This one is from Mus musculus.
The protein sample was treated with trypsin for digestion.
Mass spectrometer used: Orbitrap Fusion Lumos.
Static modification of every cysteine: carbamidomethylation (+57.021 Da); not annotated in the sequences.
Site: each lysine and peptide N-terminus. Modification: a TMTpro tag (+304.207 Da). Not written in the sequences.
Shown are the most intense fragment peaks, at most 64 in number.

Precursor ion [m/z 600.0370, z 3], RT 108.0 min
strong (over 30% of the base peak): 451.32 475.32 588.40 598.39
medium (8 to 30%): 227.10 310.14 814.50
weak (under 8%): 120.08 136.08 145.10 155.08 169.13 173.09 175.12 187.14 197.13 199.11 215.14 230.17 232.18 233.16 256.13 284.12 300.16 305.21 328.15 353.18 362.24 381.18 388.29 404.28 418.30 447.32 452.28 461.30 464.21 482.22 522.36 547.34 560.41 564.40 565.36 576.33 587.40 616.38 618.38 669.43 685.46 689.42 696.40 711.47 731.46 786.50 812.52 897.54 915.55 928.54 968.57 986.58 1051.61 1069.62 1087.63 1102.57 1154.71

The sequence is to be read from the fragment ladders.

Precursor neutral mass is 1797.089 Da (m/z 600.0370, charge state 3+).

In the y series, reading runs from the C-terminus and begins at water plus a proton (19.018):
y1 451.32: +432.30 = K(+304.21)
y2 598.39: +147.07 = F
y3 711.47: +113.08 = L/I
y4 812.52: +101.05 = T
What is left from the last y ion to MH+: 985.58 = a gap of unknown composition

We read the b series from the N-terminus, starting from a proton (1.007):
b1 362.24: +361.23 = G with the terminal +304.21
b2 475.32: +113.08 = L/I
b3 588.40: +113.08 = L/I
b4 685.46: +97.06 = P
b5 814.50: +129.04 = E
b6 915.55: +101.05 = T
b7 986.58: +71.03 = A
b8 1087.63: +101.05 = T
Remaining mass between the last b ion and MH+ - H2O: 692.46 = a gap of unknown composition

GIIPETATLFK matches; calculated mass 1797.090 Da. Note that the steps do not separate L from I.

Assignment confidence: near certain, 99%
Identified fragments: 588.40 = b3, 598.39 = y2, 475.32 = b2, 451.32 = y1, 310.14 = internal PET-H2O, 814.50 = b5, 227.10 = internal PE, 711.47 = y3, 328.15 = internal PET, 1069.62 = b8-H2O, 560.41 = a3, 362.24 = b1, 447.32 = a2, 120.08 = imm(F), 897.54 = b6-H2O, 199.11 = internal PE-CO, 812.52 = y4, 915.55 = b6, 305.21 = tag ion, 187.14 = internal TL-CO, 968.57 = b7-H2O, 145.10 = internal TA-CO, 173.09 = internal TA, 685.46 = b4, 786.50 = a5, 1087.63 = b8, 986.58 = b7, 155.08 = internal TA-H2O, 215.14 = internal TL, 197.13 = internal TL-H2O